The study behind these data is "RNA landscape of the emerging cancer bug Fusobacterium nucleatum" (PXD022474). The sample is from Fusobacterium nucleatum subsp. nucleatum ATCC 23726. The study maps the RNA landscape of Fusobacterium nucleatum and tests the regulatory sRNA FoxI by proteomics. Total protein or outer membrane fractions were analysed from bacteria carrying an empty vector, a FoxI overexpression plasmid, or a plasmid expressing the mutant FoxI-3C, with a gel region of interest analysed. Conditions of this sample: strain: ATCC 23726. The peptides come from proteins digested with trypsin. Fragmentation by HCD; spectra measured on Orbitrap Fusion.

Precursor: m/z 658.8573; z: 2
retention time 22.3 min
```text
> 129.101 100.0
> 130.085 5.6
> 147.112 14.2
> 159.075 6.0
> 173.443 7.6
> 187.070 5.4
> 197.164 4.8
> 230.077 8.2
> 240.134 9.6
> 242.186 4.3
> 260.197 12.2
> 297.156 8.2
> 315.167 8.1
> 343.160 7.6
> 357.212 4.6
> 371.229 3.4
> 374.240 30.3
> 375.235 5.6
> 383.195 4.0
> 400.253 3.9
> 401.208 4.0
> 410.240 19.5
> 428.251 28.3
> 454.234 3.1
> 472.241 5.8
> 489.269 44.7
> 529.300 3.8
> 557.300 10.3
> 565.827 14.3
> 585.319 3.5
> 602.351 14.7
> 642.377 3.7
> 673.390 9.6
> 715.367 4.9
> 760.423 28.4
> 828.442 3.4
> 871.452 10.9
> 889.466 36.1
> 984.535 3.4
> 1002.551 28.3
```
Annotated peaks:
* 147.112 = y1 +K
* 260.197 = y2 +L
* 374.240 = y3 +N
* 489.269 = y4 +N[Deamidated]
* 602.351 = y5 +I
* 673.390 = y6 +A
* 760.423 = y7 +S
* 889.466 = y8 +E
* 1002.551 = y9 +L
* 565.827 = y10^2+ +K
* 187.070 = b2 +GE
* 315.167 = b3 +K
* 428.251 = b4 +L
* 557.300 = b5 +E
* 715.367 = b7 +SA
* 828.442 = b8 +I
* 472.241 = b9^2+ +N[Deamidated]
* 129.101 = y1-H2O
* 130.085 = y1-NH3
* 242.186 = y2-H2O
* 357.212 = y3-NH3
* 585.319 = y5-NH3
* 871.452 = y8-H2O
* 984.535 = y9-H2O
* 297.156 = b3-H2O
* 410.240 = b4-H2O
* 159.075 = a2
* 529.300 = a5
* 230.077 = N[Deamidated]N internal
* 343.160 = IN[Deamidated]N internal
* 371.229 = EKL internal
Assignment: GEKLESAIN[Deamidated]NLK 90%; GEKLESAINN[Deamidated]LK 10%
Mods: deamidation on N9
Theoretical neutral mass: 1315.6983 Da
Error: +1.3 ppm
Cleavages seen: 10 of 11
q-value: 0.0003
Protein's organism: Fusobacterium nucleatum